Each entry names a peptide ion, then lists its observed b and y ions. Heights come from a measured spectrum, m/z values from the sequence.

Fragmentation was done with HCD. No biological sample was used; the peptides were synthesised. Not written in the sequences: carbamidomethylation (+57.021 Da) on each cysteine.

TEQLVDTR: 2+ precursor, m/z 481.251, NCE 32
175.119 (6.0) y(1)+
231.098 (31.0) b(2)+
245.635 (2.0) y(4)++
276.167 (100.0) y(2)+
359.156 (16.0) b(3)+
391.194 (26.0) y(3)+
472.240 (5.0) b(4)+
490.262 (33.0) y(4)+
603.346 (47.0) y(5)+
731.405 (62.0) y(6)+
860.447 (5.0) y(7)+

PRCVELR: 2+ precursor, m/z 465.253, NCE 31
175.119 (82.0) y(1)+
254.161 (22.0) b(2)+
288.203 (68.0) y(2)+
321.655 (14.0) b(5)++
378.197 (5.0) b(6)++
414.192 (4.0) b(3)+
416.727 (22.0) y(6)++
417.246 (11.0) y(3)+
513.260 (12.0) b(4)+
516.314 (14.0) y(4)+
642.303 (100.0) b(5)+
676.345 (59.0) y(5)+
755.387 (36.0) b(6)+

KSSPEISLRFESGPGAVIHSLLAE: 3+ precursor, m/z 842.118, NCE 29
148.060 (8.0) y(1)+
216.134 (3.0) b(2)+
219.098 (9.0) y(2)+
303.166 (5.0) b(3)+
332.182 (2.0) y(3)+
637.841 (2.0) b(11)++
669.357 (6.0) y(6)+
709.867 (1.0) b(13)++
782.441 (2.0) y(7)+
822.423 (7.0) b(16)++
841.947 (17.0) y(16)++
842.462 (100.0) b(8)+
871.957 (12.0) b(17)++
928.499 (16.0) b(18)++
942.005 (2.0) y(18)++
997.029 (5.0) b(19)++
998.547 (2.0) y(19)++
1040.545 (3.0) b(20)++
1097.087 (1.0) b(21)++
1111.594 (9.0) y(21)++
1153.629 (2.0) b(22)++
1155.110 (4.0) y(22)++
1198.626 (7.0) y(23)++

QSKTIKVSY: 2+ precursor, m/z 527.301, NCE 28
182.081 (47.0) y(1)+
216.098 (9.0) b(2)+
269.113 (100.0) y(2)+
343.713 (2.0) b(6)++
344.193 (3.0) b(3)+
368.182 (10.0) y(3)+
393.248 (6.0) b(7)++
419.755 (14.0) y(7)++
436.764 (23.0) b(8)++
445.241 (3.0) b(4)+
463.271 (10.0) y(8)++
496.277 (28.0) y(4)+
558.325 (8.0) b(5)+
609.361 (12.0) y(5)+
686.420 (5.0) b(6)+
710.408 (19.0) y(6)+
785.488 (12.0) b(7)+
838.503 (15.0) y(7)+
925.535 (5.0) y(8)+

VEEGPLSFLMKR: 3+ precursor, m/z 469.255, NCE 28
175.119 (9.0) y(1)+
229.118 (48.0) b(2)+
274.173 (2.0) y(4)++
303.214 (6.0) y(2)+
347.707 (2.0) y(5)++
358.161 (3.0) b(3)+
391.223 (12.0) y(6)++
415.182 (2.0) b(4)+
434.254 (14.0) y(3)+
447.765 (2.0) y(7)++
496.292 (39.0) y(8)++
524.802 (74.0) y(9)++
547.338 (17.0) y(4)+
589.324 (100.0) y(10)++
653.845 (63.0) y(11)++
694.407 (23.0) y(5)+
781.439 (37.0) y(6)+
894.523 (7.0) y(7)+
991.576 (4.0) y(8)+
1048.597 (4.0) y(9)+